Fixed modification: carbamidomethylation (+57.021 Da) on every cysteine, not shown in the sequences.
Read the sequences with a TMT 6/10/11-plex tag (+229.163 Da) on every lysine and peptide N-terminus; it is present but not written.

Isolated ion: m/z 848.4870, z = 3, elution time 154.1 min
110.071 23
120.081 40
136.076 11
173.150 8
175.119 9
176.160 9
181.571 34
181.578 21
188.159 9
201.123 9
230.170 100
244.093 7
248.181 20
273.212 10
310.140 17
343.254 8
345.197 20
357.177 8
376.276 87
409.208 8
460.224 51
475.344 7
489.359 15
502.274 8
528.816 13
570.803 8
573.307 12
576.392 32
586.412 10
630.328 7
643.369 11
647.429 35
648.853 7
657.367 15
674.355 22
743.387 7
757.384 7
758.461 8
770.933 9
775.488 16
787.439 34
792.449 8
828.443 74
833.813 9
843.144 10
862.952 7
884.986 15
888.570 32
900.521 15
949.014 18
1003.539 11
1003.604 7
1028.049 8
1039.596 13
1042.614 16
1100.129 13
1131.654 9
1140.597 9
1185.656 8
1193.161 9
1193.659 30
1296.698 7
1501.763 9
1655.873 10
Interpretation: DDITLLRQEVQDLQASLK (near certain, 99%)
Mods: only the fixed ones; Molecular formula: C105[13C]8H193N27[15N]2O36; Error: +0.8 ppm; Intensity explained: 65%; Bonds covered: 16 of 17; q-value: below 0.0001; Precursor neutral mass: 2542.439 Da; Order taken from the database: Q8-E9
Fragment ions:
110.071 23 unassigned
120.081 40 unassigned
136.076 11 unassigned
173.150 8 unassigned
175.119 9 unassigned
176.160 9 unassigned
181.571 34 unassigned
181.578 21 unassigned
188.159 9 unassigned
201.123 9 SL internal
230.170 100 tag ion
244.093 7 QD internal
248.181 20 unassigned
273.212 10 unassigned
310.140 17 unassigned
343.254 8 unassigned
345.197 20 b1
357.177 8 QEV internal
376.276 87 y1
409.208 8 unassigned
460.224 51 b2
475.344 7 unassigned
489.359 15 y2
502.274 8 unassigned
528.816 13 b7^2
570.803 8 unassigned
573.307 12 b3
576.392 32 y3
586.412 10 unassigned
630.328 7 unassigned
643.369 11 unassigned
647.429 35 y4
648.853 7 b9-NH3^2
657.367 15 b9^2
674.355 22 b4
743.387 7 unassigned
757.384 7 unassigned
758.461 8 y5-NH3
770.933 9 b11^2
775.488 16 y5
787.439 34 b5
792.449 8 unassigned
828.443 74 b12^2
833.813 9 unassigned
843.144 10 unassigned
862.952 7 unassigned
884.986 15 b13^2
888.570 32 y6
900.521 15 b6
949.014 18 b14^2
1003.539 11 unassigned
1003.604 7 y7
1028.049 8 b16^2
1039.596 13 b7-NH3
1042.614 16 y16^2
1100.129 13 y17^2
1131.654 9 y8
1140.597 9 unassigned
1185.656 8 unassigned
1193.161 9 unassigned
1193.659 30 unassigned
1296.698 7 b9-NH3
1501.763 9 unassigned
1655.873 10 b12

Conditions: organism=Mus musculus. Sample details: strain: C57BL/6J background; material: hippocampus; time: postnatal day 20; extract: total proteome (phospho-enrichment flow-through), high-pH reversed-phase fraction; tmt mix: 5 control and 5 Ndr1/2 double knockout hippocampi; fraction: high-pH fraction 4. Digestion was done with trypsin. Acquisition: HCD on Orbitrap Eclipse.